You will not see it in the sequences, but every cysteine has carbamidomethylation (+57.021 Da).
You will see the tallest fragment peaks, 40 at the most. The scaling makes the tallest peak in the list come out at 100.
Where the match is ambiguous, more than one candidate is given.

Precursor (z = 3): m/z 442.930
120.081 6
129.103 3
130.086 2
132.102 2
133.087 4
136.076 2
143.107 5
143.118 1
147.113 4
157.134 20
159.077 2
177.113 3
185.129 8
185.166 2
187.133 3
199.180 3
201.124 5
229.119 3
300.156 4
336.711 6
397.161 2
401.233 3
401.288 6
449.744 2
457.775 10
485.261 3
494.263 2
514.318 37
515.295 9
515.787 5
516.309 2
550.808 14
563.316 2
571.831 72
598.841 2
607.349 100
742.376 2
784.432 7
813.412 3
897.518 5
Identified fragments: 132.102 [y1 +L], 401.288 [y3 +RL], 516.309 [y4 +D], 336.711 [y5^2 +R], 401.233 [y6^2 +E], 457.775 [y7^2 +I], 514.318 [y8^2 +L], 571.831 [y9^2 +D], 607.349 [y10^2 +A], 185.129 [b2 +LA], 300.156 [b3 +D], 784.432 [y6-NH3], 897.518 [y7-NH3], 563.316 [y9-NH3^2], 598.841 [y10-NH3^2], 157.134 [a2], 201.124 [DL-CO internal], 229.119 [DL internal]
Peptide: LADLIERDRLL
Certainty: almost certain, 99%
Close rivals: -
Modifications: none | Formula: C58H103N17O18 | Bond coverage: 9 of 10 | Source protein: Aldehyde dehydrogenase 1A1 (ALDH1A1, P00352) | Species: Homo sapiens | Observed mass: 1325.768 Da

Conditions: The sample was obtained from Homo sapiens. Experimental condition: method: Q Exactive, LC-MS/MS. Fragmentation method: HCD.